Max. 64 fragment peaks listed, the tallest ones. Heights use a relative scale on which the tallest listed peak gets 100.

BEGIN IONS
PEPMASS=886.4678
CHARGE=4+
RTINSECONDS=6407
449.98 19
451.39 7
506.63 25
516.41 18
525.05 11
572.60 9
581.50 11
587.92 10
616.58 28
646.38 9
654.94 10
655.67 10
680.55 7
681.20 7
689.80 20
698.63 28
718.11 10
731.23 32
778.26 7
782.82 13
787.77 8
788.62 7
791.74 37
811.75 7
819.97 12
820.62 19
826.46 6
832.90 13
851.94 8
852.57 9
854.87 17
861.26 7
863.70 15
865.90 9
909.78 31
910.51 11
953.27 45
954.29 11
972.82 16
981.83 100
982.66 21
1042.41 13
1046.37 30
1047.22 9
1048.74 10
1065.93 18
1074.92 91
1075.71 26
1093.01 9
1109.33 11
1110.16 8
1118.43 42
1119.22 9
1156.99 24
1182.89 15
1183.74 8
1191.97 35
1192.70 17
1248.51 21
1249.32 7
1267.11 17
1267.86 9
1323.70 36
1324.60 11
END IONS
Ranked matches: {"K[TMTpro]NTDSVVIFSGEGSDELTQGYIYFHK[TMTpro]": "very strong"}
Modifications: a TMTpro tag on K1 and a TMTpro tag on K26 | Chemical formula: C148[13C]14H246N34[15N]4O50 | Mass error: +5.5 ppm | Bond coverage: 17 of 25 | From protein: Asparagine synthetase [glutamine-hydrolyzing] (ASNS, P08243) | Neutral mass: 3541.842 Da
Peak assignments: 981.83 (y_14(2+)), 1074.92 (y_16(2+)), 953.27 (y_13(2+)), 1118.43 (y_17(2+)), 791.74 (b_12(2+)), 1191.97 (y_18(2+)), 731.23 (y_9(2+)), 909.78 (y_12(2+)), 1046.37 (y_15(2+)), 698.63 (b_10(2+)), 616.58 (y_7(2+)), 1156.99 (b_19(2+)), 1248.51 (y_19(2+)), 449.98 (y_4(2+)), 1267.11 (b_21(2+)), 863.70 (b_14(2+)), 1042.41 (b_17(2+)), 819.97 (b_13(2+)), 581.50 (b_8(2+)), 525.05 (b_7(2+)), 587.92 (y_6(2+)), 654.94 (b_9(2+) or y_14(3+)), 1048.74 (b_7), 1093.01 (b_18(2+)), 851.94 (y_11(2+)), 787.77 (y_10(2+)), 451.39 (y_1), 680.55 (y_8(2+))

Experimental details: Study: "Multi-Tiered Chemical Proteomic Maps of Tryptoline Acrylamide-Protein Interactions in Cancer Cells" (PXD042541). The sample was obtained from Homo sapiens. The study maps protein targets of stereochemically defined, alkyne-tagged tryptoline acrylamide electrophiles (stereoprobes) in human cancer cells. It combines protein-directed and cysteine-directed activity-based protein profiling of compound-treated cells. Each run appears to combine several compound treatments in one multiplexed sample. Recorded for this sample: strain: Ramos; material: cells. Peptides were generated by digestion with trypsin. Fragmentation was done with CID. The fragment scans are low resolution (about ±0.5 m/z).